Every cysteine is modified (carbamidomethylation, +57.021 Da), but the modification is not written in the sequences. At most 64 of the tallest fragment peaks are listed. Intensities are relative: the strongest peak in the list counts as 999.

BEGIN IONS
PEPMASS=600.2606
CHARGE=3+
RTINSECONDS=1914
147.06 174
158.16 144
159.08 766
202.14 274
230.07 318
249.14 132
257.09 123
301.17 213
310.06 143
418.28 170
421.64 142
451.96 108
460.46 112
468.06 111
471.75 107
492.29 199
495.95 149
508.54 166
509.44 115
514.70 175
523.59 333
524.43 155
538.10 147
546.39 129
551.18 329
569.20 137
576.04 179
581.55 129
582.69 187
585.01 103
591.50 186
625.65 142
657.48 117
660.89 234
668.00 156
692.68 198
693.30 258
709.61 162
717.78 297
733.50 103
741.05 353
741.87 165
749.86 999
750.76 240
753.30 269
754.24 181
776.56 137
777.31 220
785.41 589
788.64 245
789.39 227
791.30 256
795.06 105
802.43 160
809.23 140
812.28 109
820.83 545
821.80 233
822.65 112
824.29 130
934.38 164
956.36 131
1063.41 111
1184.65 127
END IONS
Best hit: SAAANAENNFEM[Oxidation]DRDK, probability 99%
PTMs: oxidation on M12
Calculated monoisotopic mass: 1797.7588 Da
Intensity explained: 43%
From protein: Large ribosomal subunit protein uL22 (rplV, D6GQ67)
Taxon: Filifactor alocis
Observed mass: 1797.760 Da
Stretches of unproven order: S1-A2, E11-D13, R14-D15
Ions assigned: 147.06 [y_1+] | 159.08 [b_2+] | 202.14 [a_3+] | 230.07 [b_3+] | 301.17 [b_4+] | 418.28 [y_3+] | 495.95 [b_10++] | 551.18 [b_11-H2O++] | 657.48 [y_10++] | 692.68 [y_11++] | 741.05 [y_12-H2O++] | 749.86 [y_12++] | 785.41 [y_13++] | 791.30 [y_6-H2O+] | 809.23 [y_6+] | 820.83 [y_14++] | 956.36 [y_7+] | 1184.65 [y_9+]

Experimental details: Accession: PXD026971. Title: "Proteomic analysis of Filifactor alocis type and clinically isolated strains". The material is from Filifactor alocis. The sample: material: cells; medium: fastidious anaerobe agar; time: 3 days; extract: tryptic digest (PreOmics iST). Digested with trypsin. Mass spectrometer: Orbitrap Fusion. Fragmentation method: HCD. Fragment masses are of low resolution, good to about 0.5 m/z.